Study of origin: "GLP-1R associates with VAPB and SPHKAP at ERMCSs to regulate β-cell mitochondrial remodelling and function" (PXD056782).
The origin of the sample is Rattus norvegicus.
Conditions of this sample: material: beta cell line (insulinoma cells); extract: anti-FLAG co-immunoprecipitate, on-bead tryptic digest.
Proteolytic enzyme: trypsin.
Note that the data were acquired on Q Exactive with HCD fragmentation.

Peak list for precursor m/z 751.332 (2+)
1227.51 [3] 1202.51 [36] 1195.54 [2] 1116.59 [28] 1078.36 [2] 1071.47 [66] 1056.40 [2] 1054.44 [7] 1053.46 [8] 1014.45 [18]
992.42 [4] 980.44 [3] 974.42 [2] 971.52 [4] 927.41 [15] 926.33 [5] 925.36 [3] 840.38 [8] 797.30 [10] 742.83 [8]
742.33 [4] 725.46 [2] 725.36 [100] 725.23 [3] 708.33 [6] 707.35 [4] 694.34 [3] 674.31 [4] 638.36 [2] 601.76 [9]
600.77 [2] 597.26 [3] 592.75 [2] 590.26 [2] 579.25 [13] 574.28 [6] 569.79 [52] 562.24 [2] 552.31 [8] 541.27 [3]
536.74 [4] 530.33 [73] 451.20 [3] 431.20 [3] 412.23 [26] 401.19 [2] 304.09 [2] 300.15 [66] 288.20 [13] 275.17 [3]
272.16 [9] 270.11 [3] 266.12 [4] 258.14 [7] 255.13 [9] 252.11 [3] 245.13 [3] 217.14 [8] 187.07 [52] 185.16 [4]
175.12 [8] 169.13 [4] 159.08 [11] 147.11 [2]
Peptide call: DALMGSSDPSEHQK, 0.99
PTMs: none
Molecular formula: C60H96N18O25S
Monoisotopic mass: 1500.6515 Da
Matched intensity: 63%
Bond coverage: 11 of 13
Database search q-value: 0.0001
Taxon: Rattus norvegicus
Measured neutral mass: 1500.649 Da
Identified fragments:
147.11	y1
159.08	a2
187.07	b2
217.14	int LM-CO
245.13	int LM
258.14	y2-NH3
266.12	int HQ
272.16	a3
275.17	y2
300.15	b3
412.23	y3
431.20	b4
451.20	int PSEH
541.27	y4
579.25	int PSEHQ
592.75	y11-H2O++
601.76	y11++
707.35	y6-H2O
708.33	y6-NH3
725.36	y6
742.33	prec-H2O++
840.38	y7
927.41	y8
1014.45	y9
1053.46	y10-H2O
1054.44	y10-NH3
1071.47	y10
1202.51	y11